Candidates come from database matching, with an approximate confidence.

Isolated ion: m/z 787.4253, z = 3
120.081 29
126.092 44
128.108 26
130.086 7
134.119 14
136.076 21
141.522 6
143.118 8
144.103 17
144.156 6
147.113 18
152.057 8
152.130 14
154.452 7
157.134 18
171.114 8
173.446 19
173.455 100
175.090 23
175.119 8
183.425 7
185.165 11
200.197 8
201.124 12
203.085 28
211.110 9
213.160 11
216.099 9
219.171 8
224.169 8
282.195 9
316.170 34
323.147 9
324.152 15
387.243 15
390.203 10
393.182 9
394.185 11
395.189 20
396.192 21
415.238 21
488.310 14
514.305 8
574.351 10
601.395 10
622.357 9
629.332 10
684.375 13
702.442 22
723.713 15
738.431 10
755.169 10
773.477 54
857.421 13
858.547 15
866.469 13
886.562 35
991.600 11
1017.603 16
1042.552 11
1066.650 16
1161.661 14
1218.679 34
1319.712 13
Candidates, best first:
  MALVVDPMLATGGSMIATIDLLK (0.99)
Error: -1.0 ppm
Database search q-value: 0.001
Residues the ladder does not order: M1-A2, P7-M8, L9-T11, G13-S14, D20-L22
Annotated peaks: 130.09 [y1-17], 147.11 [y1], 175.09 [a2], 203.09 [b2], 216.10 [TGG internal], 316.17 [b3], 387.24 [y7^2], 415.24 [b4], 488.31 [y4], 514.31 [b5], 601.40 [y5], 629.33 [b6], 702.44 [y6], 773.48 [y7], 857.42 [b8], 866.47 [y17^2], 886.56 [y8], 1017.60 [y9], 1161.66 [y11], 1218.68 [y12]

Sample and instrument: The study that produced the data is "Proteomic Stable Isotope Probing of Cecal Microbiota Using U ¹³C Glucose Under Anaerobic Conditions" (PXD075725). Recorded for this sample: organism: mouse cecal microbiota; treatment: 100% U-13C glucose labelling; medium: deoxygenated M9 medium with 0.3 g/L sodium thioglycolate; setting: anaerobic incubation. Proteolysis: trypsin. Recorded with HCD fragmentation (instrument: Orbitrap Fusion Lumos).